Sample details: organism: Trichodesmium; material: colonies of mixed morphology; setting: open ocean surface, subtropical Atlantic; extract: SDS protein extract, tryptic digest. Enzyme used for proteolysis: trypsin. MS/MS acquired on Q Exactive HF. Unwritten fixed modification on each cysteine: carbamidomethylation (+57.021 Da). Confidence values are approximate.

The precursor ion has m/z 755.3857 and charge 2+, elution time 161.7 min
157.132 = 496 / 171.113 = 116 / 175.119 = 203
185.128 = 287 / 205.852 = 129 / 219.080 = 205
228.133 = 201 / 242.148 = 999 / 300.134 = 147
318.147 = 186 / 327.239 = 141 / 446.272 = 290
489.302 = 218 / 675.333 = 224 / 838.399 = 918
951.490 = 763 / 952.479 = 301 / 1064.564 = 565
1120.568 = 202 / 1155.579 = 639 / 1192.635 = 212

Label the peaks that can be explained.
157.132: AL-CO internal; 175.119: y1; 185.128: AL internal; 219.080: b2; 228.133: VQ internal; 242.148: QL internal; 300.134: b3-H2O; 318.147: b3; 446.272: y4; 675.333: y6; 838.399: y7; 951.490: y8; 1064.564: y9; 1192.635: y10

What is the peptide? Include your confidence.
{"MSVQLLYNDALSR": "good, 90%"}

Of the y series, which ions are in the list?
y1, y4, y6, y7, y8, y9 and y10.